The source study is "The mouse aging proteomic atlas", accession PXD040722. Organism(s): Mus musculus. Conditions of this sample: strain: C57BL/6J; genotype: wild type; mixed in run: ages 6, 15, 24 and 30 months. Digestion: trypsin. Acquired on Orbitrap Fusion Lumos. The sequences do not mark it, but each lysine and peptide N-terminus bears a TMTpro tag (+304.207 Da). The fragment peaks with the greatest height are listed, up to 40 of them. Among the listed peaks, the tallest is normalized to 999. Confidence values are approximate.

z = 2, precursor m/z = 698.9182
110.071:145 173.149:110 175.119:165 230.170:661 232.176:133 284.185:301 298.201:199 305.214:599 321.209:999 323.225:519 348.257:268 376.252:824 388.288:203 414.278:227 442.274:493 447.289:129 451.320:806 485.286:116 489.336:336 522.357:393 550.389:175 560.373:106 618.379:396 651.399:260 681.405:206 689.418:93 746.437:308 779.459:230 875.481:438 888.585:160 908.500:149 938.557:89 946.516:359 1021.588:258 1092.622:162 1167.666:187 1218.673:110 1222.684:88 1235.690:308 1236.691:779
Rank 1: ALEQEAK, 99%
Modifications: only the fixed ones
Precursor mass error: -0.0 ppm
Share of listed intensity explained: 45%
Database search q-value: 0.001
Ion assignments: {"y1": 451.320, "y2": 522.357, "y3": 651.399, "y4": 779.459, "y5": 908.500, "y6": 1021.588, "b1": 376.252, "b2": 489.336, "b3": 618.379, "b4": 746.437, "b5": 875.481, "b6": 946.516, "a1": 348.257, "cleaved tag": 305.214}